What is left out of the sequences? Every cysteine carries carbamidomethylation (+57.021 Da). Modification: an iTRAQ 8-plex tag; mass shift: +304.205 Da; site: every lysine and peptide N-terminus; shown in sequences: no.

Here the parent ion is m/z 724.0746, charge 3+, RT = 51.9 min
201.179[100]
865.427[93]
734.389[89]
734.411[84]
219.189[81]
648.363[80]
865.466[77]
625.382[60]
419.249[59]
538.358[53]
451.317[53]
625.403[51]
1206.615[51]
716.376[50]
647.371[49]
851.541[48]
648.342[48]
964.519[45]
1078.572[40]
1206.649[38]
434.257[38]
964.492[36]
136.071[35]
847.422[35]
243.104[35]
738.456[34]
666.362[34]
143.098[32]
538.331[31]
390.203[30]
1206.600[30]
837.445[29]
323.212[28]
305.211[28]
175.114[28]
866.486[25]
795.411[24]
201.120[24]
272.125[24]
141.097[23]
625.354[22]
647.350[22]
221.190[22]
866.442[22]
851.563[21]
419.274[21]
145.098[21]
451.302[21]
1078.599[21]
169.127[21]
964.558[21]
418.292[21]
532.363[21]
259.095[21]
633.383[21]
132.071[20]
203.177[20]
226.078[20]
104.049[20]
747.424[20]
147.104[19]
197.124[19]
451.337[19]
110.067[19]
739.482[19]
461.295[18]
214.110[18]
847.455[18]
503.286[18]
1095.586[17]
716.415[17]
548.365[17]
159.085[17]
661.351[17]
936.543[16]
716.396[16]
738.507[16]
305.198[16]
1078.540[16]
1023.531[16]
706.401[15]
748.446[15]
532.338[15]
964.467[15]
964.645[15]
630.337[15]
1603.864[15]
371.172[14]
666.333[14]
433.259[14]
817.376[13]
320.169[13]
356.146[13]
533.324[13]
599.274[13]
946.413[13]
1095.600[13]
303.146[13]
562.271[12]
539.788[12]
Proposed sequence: NLDSMVNQILLSSK
Confidence: high
Modifications: only the fixed ones; Monoisotopic mass: 2169.2289 Da; Share of listed intensity explained: 29%; Cleavages seen: 13 of 13
Fragment assignments:
whole tag	305.211
b1	419.249
y1	451.317
b2	532.338
y7-NH3^2	538.331
y2	538.358
y3	625.382
b3-NH3	630.337
b3	647.371
a4	706.401
b4-H2O	716.396
b4	734.389
y4	738.456
a5	837.445
b5-H2O	847.422
y5	851.541
b5	865.427
b6	964.519
y6	964.645
b7	1078.540
b8	1206.615

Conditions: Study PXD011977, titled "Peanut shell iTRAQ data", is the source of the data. The origin of the sample is Arachis hypogaea. Experimental condition: run type: fraction series; material: shell; extract: high-pH reversed-phase peptide fraction; itraq channels: mixed treatment conditions. Proteolytic enzyme: trypsin. Spectrometer: TripleTOF 5600.